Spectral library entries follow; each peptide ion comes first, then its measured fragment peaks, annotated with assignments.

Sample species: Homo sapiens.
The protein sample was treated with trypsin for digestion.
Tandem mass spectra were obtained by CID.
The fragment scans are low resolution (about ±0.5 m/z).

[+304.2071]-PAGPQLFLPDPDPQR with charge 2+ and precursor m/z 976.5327
400.34	63	y(3)
401.24	4	y(3) isotope
451.46	6	?
473.45	6	b(2)
530.44	5	b(3)
612.41	62	y(5)
613.33	7	y(5) isotope
695.02	5	?
735.59	3	?
755.64	5	b(5)
768.50	4	?
824.60	13	y(7)
840.41	3	?
847.50	3	?
850.83	4	b(6)-H2O
852.86	4	?
861.63	5	?
863.60	3	?
868.71	9	b(6)
888.91	3	?
905.71	5	?
918.81	3	?
927.03	5	?
928.05	4	?
937.68	7	y(8)
944.82	12	?
945.79	4	?
955.53	4	?
958.72	9	?
959.57	6	?
960.81	6	?
962.57	5	?
965.15	4	?
967.84	5	precursor-H2O 2+
1004.75	3	?
1015.83	20	b(7)
1034.66	4	?
1047.64	4	?
1053.85	5	?
1058.83	4	?
1061.65	6	?
1075.84	4	?
1084.77	6	y(9)
1089.73	4	?
1118.89	4	?
1128.24	5	?
1128.95	36	b(8)
1129.93	4	b(8) isotope
1158.03	4	?
1176.90	3	?
1180.23	5	?
1181.11	5	?
1230.60	5	?
1340.19	3	?
1341.07	100	b(10)
1342.04	11	b(10) isotope
1423.09	8	y(12)
1480.03	6	y(13)
1553.17	30	b(12)
1792.24	6	?
1795.30	3	?
1796.33	7	?
1797.31	6	?
1798.27	5	?
Certainty: 99%

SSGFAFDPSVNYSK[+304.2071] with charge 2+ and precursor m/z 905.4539
351.26	3	a(4)
414.32	3	?
415.26	4	?
432.30	7	b(5)-H2O
433.32	3	b(5)-H2O isotope
450.33	6	b(5)
451.42	11	y(1)
452.33	3	y(1) isotope
481.41	3	?
538.47	21	y(2)
539.40	9	y(2) isotope
550.22	13	y(7) 2+
561.40	4	?
562.35	5	?
579.48	8	b(6)-H2O
580.47	4	b(6)-H2O isotope
597.39	8	b(6)
598.42	4	?
607.66	7	y(8) 2+
676.47	6	?
677.47	5	?
681.33	5	?
694.51	10	b(7)-H2O
695.50	7	?
701.58	13	y(3)
702.61	7	y(3) isotope
712.46	31	b(7)
713.46	23	?
716.87	10	y(10) 2+
790.47	6	?
815.64	39	y(4)
816.64	26	y(4) isotope
819.06	14	?
826.79	3	?
863.25	3	?
874.23	4	?
878.60	3	b(9)-H2O
879.47	4	?
888.19	11	?
896.94	4	?
897.64	4	y(5)-NH3
914.69	4	y(5)
915.74	3	y(5) isotope
977.69	3	b(10)-H2O
978.62	8	b(10)-NH3
995.68	12	b(10)
996.69	15	?
1001.86	5	y(6)
1002.75	3	y(6) isotope
1081.79	4	?
1098.86	93	y(7)
1099.84	100	?
1100.76	6	?
1109.70	4	b(11)
1110.73	5	?
1213.23	4	?
1213.91	31	y(8)
1214.96	41	?
1272.80	6	b(12)
1273.84	11	?
1359.94	3	?
1360.98	13	y(9)
1362.01	15	?
1433.05	5	?
Certainty: 99%

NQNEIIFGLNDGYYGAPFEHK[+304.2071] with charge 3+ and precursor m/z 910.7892
357.27	2	b(3)
450.37	2	?
451.45	9	y(1)
452.40	2	y(1) isotope
469.30	2	b(4)-NH3
481.58	10	y(5) 2+
486.37	5	b(4)
517.00	3	y(6) 2+
545.52	6	y(7) 2+
564.49	2	?
571.43	2	?
581.45	2	?
582.42	3	b(5)-NH3
588.62	2	y(2)
599.41	5	b(5)
600.42	2	b(5) isotope
627.17	8	y(8) 2+
678.54	2	?
695.55	5	b(6)-NH3
696.47	2	b(6)-NH3 isotope
708.71	2	?
712.49	7	b(6)
713.54	2	b(6) isotope
737.20	14	y(10) 2+
794.82	7	?
825.50	3	?
830.37	2	?
842.61	8	?
843.57	5	?
851.83	32	y(12) 2+
852.76	3	?
859.59	6	b(7)
860.70	3	b(7) isotope
866.67	2	?
873.08	2	?
890.03	2	?
893.45	2	?
899.69	4	?
927.88	2	?
936.91	70	y(14) 2+
937.80	10	?
961.77	5	y(5)
962.72	3	y(5) isotope
1001.89	3	?
1010.56	100	?
1012.72	3	b(9)-NH3
1029.75	4	b(9)
1030.82	2	b(9) isotope
1058.78	2	?
1067.03	66	y(16) 2+
1067.80	8	?
1071.88	2	?
1089.78	2	y(7)
1107.78	2	?
1123.62	29	?
1124.45	5	?
1179.14	2	?
1188.18	7	?
1236.62	2	?
1245.23	17	?
1246.00	3	?
1252.95	4	?
1253.99	11	?
1371.91	3	?
Certainty: 99%

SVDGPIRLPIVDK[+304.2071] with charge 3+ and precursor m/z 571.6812
187.12	4	b(2)
302.26	5	b(3)
333.49	8	?
346.51	6	?
355.24	4	?
358.81	4	?
411.93	3	?
432.57	3	?
437.65	12	?
438.63	13	y(5) 2+
446.62	10	?
451.47	47	y(1)
452.42	9	y(1) isotope
459.66	4	?
468.37	4	b(9) 2+
472.15	3	?
479.60	3	?
481.68	6	?
494.15	100	?
503.08	61	?
504.25	5	?
510.08	8	y(11) 3+
516.34	10	?
518.23	5	?
524.84	9	b(10) 2+
525.52	6	?
539.68	3	?
548.35	3	y(2)-H2O
550.79	5	?
551.53	7	?
554.11	6	?
556.48	3	?
558.37	12	?
559.03	11	?
560.10	18	?
561.24	6	?
562.63	8	?
565.70	10	?
566.45	22	y(2)
567.47	3	y(2) isotope
580.50	20	?
581.58	9	?
623.24	11	?
631.91	15	b(12) 2+
632.55	26	?
665.52	13	y(3)
674.42	3	?
678.36	24	y(9) 2+
679.16	4	?
691.69	8	?
706.84	25	y(10) 2+
709.53	41	?
710.55	14	?
725.49	3	b(7)
755.46	4	?
764.41	84	y(11) 2+
765.30	11	?
838.60	3	b(8)
839.59	4	?
873.75	7	?
891.71	5	?
892.64	4	?
1004.86	7	?
1005.83	4	?
Certainty: 99%

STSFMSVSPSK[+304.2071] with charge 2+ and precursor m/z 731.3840
426.31	2	?
451.37	7	y(1)
516.31	3	?
518.26	3	?
536.37	4	b(5)-H2O
538.40	4	y(2)
554.36	3	b(5)
555.35	2	?
573.42	21	?
591.49	5	?
594.09	2	?
605.37	7	?
618.50	2	y(3)-NH3
623.44	2	b(6)-H2O
634.63	5	?
635.56	93	y(3)
636.46	7	y(3) isotope
637.51	2	?
641.41	3	b(6)
659.31	2	?
660.43	7	?
667.53	3	?
668.35	2	?
674.51	2	?
676.35	2	?
678.41	4	?
681.63	4	?
686.46	12	?
687.36	2	?
690.46	3	?
692.45	3	?
694.38	5	?
695.41	2	?
696.20	2	?
699.55	51	?
700.86	3	?
703.35	3	?
704.52	22	y(4)-H2O
706.99	38	?
708.22	4	?
710.08	9	?
713.48	6	?
720.71	3	?
721.83	3	?
722.60	100	?
723.68	2	?
740.46	2	b(7)
755.27	2	?
764.58	2	?
773.45	6	?
774.40	3	?
785.25	3	?
791.54	16	?
792.45	2	?
803.22	2	?
809.54	18	b(8)-H2O
821.76	11	y(5)
827.55	17	b(8)
908.78	17	y(6)
909.76	2	y(6) isotope
915.22	2	?
1011.72	2	b(10)
1016.33	2	?
1039.80	4	y(7)
Certainty: 99%